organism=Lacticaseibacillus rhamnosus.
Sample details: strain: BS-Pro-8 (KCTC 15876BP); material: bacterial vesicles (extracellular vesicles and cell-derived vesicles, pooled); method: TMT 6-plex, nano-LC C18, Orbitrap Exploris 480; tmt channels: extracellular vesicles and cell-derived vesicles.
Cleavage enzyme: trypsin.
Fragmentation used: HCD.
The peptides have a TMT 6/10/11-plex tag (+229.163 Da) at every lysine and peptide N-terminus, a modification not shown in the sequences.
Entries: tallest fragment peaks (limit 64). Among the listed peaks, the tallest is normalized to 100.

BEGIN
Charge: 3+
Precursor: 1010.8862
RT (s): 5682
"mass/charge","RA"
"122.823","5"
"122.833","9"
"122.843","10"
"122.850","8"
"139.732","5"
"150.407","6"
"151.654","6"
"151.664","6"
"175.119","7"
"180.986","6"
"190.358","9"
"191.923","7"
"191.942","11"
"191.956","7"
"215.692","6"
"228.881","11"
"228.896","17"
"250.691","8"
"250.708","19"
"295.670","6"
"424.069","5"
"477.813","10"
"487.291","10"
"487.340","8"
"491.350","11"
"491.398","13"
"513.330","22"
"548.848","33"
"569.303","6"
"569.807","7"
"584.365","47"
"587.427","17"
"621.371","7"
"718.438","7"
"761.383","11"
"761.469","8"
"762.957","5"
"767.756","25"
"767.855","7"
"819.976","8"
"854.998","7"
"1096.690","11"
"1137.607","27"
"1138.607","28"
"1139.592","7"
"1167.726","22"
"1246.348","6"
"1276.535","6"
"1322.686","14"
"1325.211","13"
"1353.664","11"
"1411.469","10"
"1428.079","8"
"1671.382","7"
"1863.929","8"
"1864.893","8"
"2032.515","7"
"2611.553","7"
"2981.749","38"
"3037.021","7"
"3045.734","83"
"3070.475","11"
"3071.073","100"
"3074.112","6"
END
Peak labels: 175.119 y1+ +R, 621.371 y5+, 1137.607 y10+, 569.303 y10++, 1322.686 y12+ +GQ, 1863.929 y18+, 587.427 b1+ +K, 477.813 b5++, 513.330 b6++ +A, 1096.690 b7+ +A, 548.848 b7++, 1167.726 b8+ +A, 584.365 b8++, 854.998 b14++, 569.807 y10++ 13C, 1138.607 y10+ 13C
Candidates:
1. KPAAQAAAPSTANAGQPGSFQYVLAR: high
Modified residues: only the fixed ones
Molecular formula: C129[13C]8H218N36[15N]2O39
Bonds covered: 9 of 25
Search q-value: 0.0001
From protein: PTS system mannose-specific EIIAB component (manX, A0A0D6U8M1)
Location: 138-163
Species: Lacticaseibacillus rhamnosus